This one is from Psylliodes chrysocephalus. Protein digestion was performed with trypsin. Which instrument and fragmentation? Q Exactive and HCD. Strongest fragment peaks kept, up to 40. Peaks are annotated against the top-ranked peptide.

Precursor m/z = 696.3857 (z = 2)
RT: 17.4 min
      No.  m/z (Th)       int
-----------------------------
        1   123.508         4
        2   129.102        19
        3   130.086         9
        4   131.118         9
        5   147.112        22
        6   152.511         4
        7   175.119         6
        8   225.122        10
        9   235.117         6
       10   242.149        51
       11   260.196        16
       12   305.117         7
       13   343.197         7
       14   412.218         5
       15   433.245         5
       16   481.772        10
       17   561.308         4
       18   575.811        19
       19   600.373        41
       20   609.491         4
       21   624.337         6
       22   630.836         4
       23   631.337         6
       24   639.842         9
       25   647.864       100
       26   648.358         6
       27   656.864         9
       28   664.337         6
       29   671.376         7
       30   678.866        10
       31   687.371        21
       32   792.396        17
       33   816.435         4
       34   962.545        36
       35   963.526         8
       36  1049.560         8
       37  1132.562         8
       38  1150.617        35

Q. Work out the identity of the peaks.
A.
- y1, 147.112
- y2, 260.196
- y6, 600.373
- y8(2+), 433.245
- y9, 962.545
- y9(2+), 481.772
- y10, 1049.560
- y11, 1150.617
- y11(2+), 575.811
- y12(2+), 639.842
- b2, 242.149
- b3, 343.197
- b6, 664.337
- b7, 792.396
- b11, 1132.562
- y1-H2O, 129.102
- y1-NH3, 130.086
- y12-H2O(2+), 630.836
- b2-NH3, 225.122
- b4-H2O, 412.218
- precursor-H2O(2+), 687.371
- int(PH), 235.117
- y12-H2O(2+) 13C, 631.337

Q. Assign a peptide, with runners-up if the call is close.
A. IQTSPHQPSGVIK
Match probability: 99%
Alternatives: none